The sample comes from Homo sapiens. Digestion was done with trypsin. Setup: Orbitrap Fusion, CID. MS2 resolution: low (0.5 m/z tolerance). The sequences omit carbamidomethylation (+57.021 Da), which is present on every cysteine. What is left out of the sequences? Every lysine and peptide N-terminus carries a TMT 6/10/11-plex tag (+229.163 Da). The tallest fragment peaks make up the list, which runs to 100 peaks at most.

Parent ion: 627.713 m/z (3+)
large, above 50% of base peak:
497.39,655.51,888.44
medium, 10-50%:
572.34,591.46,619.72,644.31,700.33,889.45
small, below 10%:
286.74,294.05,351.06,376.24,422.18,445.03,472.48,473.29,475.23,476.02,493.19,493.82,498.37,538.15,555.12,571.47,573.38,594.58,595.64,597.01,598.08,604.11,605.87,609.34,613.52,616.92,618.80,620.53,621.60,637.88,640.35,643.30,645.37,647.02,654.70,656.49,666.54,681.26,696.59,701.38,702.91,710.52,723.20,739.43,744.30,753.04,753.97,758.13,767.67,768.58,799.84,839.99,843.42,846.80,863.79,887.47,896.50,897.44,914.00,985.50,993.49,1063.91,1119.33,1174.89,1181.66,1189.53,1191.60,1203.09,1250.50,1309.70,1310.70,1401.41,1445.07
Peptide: ELTAPFPPVGAPVK
Est. probability: 99%
Runners-up: n/a
Modified residues: only the fixed ones
Elemental formula: C84[13C]8H147N17[15N]2O22
Bond coverage: 8 of 13
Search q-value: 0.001
Precursor neutral mass: 1880.117 Da
Residues the ladder does not order: E1-T3, P5-F6, P8-V9, P12-V13
Peak identities:
286.74: y3++
376.24: y1+
493.19: b7++
497.39: y8++
572.34: y3+
591.46: b9++
619.72: b10++ or y10++
643.30: y4+
644.31: b4+
645.37: b4+ isotope
654.70: y11++
655.51: b11++
700.33: y5+
701.38: y5+ isotope
888.44: b6+
889.45: b6+ isotope
896.50: y7+
897.44: y7+ isotope
1309.70: b11+
1310.70: b11+ isotope